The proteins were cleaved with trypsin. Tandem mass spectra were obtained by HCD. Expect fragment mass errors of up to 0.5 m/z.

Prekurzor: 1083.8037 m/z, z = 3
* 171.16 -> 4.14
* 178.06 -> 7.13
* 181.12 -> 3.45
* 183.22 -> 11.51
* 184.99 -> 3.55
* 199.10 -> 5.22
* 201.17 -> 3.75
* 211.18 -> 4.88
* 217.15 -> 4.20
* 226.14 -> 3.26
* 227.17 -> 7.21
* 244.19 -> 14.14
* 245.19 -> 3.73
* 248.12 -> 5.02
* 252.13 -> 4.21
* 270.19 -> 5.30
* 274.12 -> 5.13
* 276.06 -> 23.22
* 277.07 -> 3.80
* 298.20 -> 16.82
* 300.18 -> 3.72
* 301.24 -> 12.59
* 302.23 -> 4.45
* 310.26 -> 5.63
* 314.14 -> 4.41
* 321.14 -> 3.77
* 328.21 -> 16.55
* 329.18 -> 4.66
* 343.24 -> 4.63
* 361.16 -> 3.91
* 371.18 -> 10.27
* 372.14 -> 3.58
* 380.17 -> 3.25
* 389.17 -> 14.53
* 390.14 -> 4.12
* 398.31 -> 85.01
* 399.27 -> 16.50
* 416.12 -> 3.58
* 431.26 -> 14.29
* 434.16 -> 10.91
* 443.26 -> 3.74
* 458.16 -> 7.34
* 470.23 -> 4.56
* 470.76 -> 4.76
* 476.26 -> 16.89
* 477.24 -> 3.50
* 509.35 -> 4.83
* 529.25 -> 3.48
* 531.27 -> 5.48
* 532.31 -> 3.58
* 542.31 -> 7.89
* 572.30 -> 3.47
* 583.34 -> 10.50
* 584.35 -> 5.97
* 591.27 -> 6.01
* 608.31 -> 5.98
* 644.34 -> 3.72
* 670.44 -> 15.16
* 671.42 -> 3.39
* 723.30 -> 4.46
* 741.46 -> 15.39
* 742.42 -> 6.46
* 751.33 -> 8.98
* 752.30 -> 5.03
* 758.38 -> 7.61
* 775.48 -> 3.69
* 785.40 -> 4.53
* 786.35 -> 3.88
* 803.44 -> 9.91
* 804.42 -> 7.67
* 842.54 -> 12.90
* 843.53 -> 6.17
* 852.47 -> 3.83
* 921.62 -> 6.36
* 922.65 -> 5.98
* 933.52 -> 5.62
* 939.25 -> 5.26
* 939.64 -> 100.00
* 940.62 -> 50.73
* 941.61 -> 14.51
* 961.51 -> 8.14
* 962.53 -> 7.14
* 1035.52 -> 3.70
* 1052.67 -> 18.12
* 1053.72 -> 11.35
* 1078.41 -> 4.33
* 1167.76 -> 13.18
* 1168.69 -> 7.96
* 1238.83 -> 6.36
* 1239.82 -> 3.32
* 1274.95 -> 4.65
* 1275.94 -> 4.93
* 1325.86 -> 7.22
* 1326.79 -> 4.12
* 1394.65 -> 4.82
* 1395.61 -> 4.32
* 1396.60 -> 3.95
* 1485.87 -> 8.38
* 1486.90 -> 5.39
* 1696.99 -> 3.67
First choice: DC[+57.0215]LSPETPFGEC[+57.0215]C[+57.0215]PIC[+57.0215]SADLPTASGQPGPK picked at isotope +1 - 0.90
Mods: carbamidomethylation on C2, carbamidomethylation on C12, carbamidomethylation on C13 and carbamidomethylation on C16
Theoretical neutral mass: 3247.3930 Da
Share of listed intensity explained: 60%
Measured neutral mass: 3248.389 Da (M+1 peak)
Fragment annotation: {"y2-17": 227.17, "y2": 244.19, "a2": 248.12, "b2": 276.06, "y3": 301.24, "a3": 361.16, "b3-18": 371.18, "b3-18 isotope": 372.14, "b3": 389.17, "b3 isotope": 390.14, "y4": 398.31, "y4 isotope": 399.27, "b4": 476.26, "b4 isotope": 477.24, "y5-17": 509.35, "y6": 583.34, "y7": 670.44, "y7 isotope": 671.42, "y8": 741.46, "y8 isotope": 742.42, "b7-18": 785.40, "b7": 803.44, "y9": 842.54, "y9 isotope": 843.53, "y10-18": 921.62, "y10": 939.64, "y10 isotope": 940.62, "y11": 1052.67, "y11 isotope": 1053.72, "y12": 1167.76, "y12 isotope": 1168.69, "y13": 1238.83, "y13 isotope": 1239.82, "y14": 1325.86, "y14 isotope": 1326.79, "y15": 1485.87, "y15 isotope": 1486.90}